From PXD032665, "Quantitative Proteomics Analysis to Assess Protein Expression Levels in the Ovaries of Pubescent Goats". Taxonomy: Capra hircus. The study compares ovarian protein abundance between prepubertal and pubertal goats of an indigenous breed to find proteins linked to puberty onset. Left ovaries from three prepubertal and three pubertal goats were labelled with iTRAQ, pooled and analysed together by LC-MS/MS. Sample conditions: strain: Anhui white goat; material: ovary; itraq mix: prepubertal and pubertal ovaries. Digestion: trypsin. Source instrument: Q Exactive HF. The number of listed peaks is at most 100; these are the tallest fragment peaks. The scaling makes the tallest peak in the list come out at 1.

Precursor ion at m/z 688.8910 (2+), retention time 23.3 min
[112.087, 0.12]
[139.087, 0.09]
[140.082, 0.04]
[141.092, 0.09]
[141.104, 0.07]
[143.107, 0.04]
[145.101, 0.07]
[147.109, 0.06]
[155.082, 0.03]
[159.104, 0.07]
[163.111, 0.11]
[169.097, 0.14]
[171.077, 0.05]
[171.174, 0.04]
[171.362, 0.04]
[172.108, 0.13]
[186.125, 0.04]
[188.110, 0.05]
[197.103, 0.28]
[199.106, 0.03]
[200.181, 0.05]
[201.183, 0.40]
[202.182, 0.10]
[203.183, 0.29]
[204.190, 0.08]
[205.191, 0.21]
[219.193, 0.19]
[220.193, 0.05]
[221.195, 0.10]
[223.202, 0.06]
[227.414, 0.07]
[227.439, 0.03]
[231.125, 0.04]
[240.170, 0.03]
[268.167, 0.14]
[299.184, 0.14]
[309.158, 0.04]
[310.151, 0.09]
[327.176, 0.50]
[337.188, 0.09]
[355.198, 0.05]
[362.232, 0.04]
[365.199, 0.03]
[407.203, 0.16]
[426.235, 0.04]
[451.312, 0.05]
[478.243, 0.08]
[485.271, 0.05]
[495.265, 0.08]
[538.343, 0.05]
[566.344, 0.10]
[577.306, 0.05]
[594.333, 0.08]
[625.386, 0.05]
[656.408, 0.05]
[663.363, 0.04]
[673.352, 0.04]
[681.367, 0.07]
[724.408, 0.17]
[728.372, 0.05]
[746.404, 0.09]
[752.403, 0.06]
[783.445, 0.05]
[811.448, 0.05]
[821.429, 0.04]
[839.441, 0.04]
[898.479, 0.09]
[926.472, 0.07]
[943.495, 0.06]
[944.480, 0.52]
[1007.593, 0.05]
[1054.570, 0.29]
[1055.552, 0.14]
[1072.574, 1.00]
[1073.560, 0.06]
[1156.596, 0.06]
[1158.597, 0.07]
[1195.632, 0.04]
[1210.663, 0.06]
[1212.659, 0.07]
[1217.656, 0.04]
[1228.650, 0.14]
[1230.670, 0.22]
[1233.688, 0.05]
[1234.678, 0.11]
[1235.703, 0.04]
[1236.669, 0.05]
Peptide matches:
- [Acetyl]-AGRPAVSASSK[iTRAQ8plex] (confidence 99%)
Elemental formula: C51[13C]7H101N18[15N]O19
Calculated mass: 1375.7726 Da
Precursor mass error: -3.8 ppm
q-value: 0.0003
Protein match: Cytochrome b-c1 complex subunit 7 (LOC102183616, A0A452EHX9)
Residues the ladder does not order: A1-G2, P4-A5
Peaks accounted for: 112.087 = R-NH3 immonium; 171.077 = b2; 299.184 = a3; 310.151 = b3-NH3; 327.176 = b3; 407.203 = b4-NH3; 451.312 = y1; 478.243 = b5-NH3; 495.265 = b5; 538.343 = y2; 577.306 = b6-NH3; 594.333 = b6; 625.386 = y3; 663.363 = b7-H2O; 681.367 = b7; 724.408 = a8; 752.403 = b8; 783.445 = y5; 821.429 = b9-H2O; 839.441 = b9; 926.472 = b10